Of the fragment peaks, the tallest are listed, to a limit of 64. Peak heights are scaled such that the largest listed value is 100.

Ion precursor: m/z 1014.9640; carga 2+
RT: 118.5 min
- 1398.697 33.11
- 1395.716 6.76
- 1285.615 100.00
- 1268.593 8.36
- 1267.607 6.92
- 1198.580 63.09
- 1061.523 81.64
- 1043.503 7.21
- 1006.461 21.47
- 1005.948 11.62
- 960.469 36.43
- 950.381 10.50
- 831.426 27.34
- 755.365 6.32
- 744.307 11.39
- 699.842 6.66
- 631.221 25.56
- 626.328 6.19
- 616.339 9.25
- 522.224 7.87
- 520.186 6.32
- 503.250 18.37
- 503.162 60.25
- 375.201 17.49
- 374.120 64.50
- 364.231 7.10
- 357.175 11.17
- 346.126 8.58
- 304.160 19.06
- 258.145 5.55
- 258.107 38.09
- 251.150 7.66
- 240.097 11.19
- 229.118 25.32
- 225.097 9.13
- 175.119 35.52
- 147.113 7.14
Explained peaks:
y1 +R: 175.12
y2 +E: 304.16
y3 +A: 375.20
y4 +Q: 503.25
y5 +L: 616.34
y7 +NT: 831.43
y8 +E: 960.47
y9 +T: 1061.52
y10 +H: 1198.58
y11 +S: 1285.62
y12 +L: 1398.70
y12^2: 699.84
b3 +C[Pyro-carbamidomethyl]MV: 374.12
b4 +E: 503.16
b5 +Q: 631.22
b6 +L: 744.31
y9-H2O: 1043.50
y11-H2O: 1267.61
y11-NH3: 1268.59
y13-NH3^2: 755.37
b8-H2O: 950.38
a3: 346.13
prec-H2O^2: 1005.95
prec-NH3^2: 1006.46
internal SH: 225.10
internal VE: 229.12
internal EQ-H2O: 240.10
internal EQ: 258.11
internal VEQ: 357.18
Putative peptide: C[Pyro-carbamidomethyl]MVEQLSHTENTLQAER 70%; or anything else 30%

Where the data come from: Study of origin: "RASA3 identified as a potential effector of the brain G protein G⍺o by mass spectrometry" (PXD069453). The specimen is from Mus musculus. Recorded for this sample: material: whole brain lysate immunoprecipitate; treatment: anti-Gαo IP, GTPγS; dose: 100 µM nucleotide; extract: gel plug in-gel tryptic digest. The digesting enzyme was trypsin. Acquired on Q Exactive Plus.